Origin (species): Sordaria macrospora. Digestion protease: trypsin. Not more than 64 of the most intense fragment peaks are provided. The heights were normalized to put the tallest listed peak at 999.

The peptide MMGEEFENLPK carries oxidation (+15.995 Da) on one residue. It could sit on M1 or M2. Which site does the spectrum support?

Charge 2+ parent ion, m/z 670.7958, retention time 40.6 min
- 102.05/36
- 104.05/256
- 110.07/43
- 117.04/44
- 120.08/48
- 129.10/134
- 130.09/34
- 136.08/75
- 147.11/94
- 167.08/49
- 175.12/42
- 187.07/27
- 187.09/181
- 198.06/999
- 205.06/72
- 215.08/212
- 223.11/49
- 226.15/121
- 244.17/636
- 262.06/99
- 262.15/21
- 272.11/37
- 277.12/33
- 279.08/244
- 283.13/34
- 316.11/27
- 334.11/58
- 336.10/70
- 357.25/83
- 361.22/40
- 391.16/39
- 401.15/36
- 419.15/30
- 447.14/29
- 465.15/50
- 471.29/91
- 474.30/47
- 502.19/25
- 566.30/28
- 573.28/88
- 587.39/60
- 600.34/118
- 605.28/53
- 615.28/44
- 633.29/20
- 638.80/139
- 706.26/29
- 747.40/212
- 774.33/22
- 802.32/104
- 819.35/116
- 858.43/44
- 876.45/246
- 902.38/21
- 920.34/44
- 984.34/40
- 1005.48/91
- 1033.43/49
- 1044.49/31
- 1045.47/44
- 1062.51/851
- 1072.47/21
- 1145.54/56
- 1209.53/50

The modification lies on M2, hence MM[+15.9949]GEEFENLPK. y10++ at 605.28 and y10 at 1209.53 will fit M2 but will not fit M1.

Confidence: almost certain, 98%
Ions assigned: 102.05 is immonium E | 104.05 is immonium M | 120.08 is immonium F | 129.10 is y1-H2O | 130.09 is y1-NH3 | 147.11 is y1 | 187.07 is internal-GE | 205.06 is internal-M[+15.9949]G | 215.08 is b2-CH4SO | 226.15 is y2-H2O | 244.17 is y2 | 272.11 is b3-CH4SO | 277.12 is internal-EF | 279.08 is b2 | 316.11 is internal-GEE | 334.11 is internal-M[+15.9949]GE | 336.10 is b3 | 357.25 is y3 | 391.16 is internal-FEN | 401.15 is b4-CH4SO | 465.15 is b4 | 471.29 is y4 | 573.28 is y10-CH4SO++ | 600.34 is y5 | 605.28 is y10++ | 638.80 is prec-CH4SO++ | 747.40 is y6 | 858.43 is y7-H2O | 876.45 is y7 | 920.34 is b8-CH4SO | 984.34 is b8 | 1033.43 is b9-CH4SO | 1044.49 is y9-H2O | 1062.51 is y9 | 1145.54 is y10-CH4SO | 1209.53 is y10